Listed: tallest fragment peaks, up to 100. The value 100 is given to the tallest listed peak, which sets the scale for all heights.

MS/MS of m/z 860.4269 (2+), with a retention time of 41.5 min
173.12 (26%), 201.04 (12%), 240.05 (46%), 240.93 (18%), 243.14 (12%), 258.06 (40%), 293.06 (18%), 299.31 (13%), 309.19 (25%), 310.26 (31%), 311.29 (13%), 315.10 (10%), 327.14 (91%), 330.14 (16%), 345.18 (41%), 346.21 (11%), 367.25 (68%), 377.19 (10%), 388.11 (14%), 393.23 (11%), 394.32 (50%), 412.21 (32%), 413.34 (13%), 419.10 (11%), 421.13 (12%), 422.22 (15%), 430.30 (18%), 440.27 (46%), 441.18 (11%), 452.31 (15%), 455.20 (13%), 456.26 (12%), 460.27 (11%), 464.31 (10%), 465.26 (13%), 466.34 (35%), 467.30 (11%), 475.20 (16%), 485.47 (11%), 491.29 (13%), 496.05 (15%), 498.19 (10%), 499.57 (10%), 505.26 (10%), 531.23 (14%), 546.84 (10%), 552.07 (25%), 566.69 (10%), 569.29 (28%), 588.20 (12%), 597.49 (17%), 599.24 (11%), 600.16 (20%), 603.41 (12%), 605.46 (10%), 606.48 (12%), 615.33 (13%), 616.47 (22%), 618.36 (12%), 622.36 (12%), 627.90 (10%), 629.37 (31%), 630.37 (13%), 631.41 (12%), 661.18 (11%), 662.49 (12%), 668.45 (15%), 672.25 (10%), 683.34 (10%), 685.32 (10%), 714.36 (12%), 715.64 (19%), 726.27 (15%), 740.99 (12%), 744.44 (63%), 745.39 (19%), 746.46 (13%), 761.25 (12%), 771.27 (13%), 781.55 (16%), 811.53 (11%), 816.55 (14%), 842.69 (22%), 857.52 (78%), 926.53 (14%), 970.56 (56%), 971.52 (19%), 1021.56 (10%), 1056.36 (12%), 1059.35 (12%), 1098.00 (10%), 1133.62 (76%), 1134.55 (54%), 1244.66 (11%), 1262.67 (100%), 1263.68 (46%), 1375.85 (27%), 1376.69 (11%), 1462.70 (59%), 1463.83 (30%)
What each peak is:
310.26 y2 +YK
367.25 y3 +G
466.34 y4 +V
629.37 y5 +Y
744.44 y6 +D
857.52 y7 +L
970.56 y8 +I
1133.62 y9 +Y
1262.67 y10 +E
1375.85 y11 +I
1462.70 y12 +S
258.06 b2 +EQ
345.18 b3 +S
1244.66 y10-H2O
240.05 b2-H2O
327.14 b3-H2O
440.27 b4-H2O
569.29 b5-H2O
430.30 a4
467.30 y4 isotope
630.37 y5 isotope
745.39 y6 isotope
971.52 y8 isotope
1134.55 y9 isotope
1263.68 y10 isotope
1376.69 y11 isotope
1463.83 y12 isotope
Top candidate: EQSIEYILDYVGYK, probability 0.99
Error: -0.6 ppm
Explained intensity: 53%
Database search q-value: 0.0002
Measured neutral mass: 1718.839 Da

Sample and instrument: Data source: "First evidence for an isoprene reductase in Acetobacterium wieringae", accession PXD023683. Enzyme used for proteolysis: trypsin. Precursors were fragmented using HCD; instrument: Orbitrap Fusion Lumos. Fragment masses are of low resolution, good to about 0.5 m/z.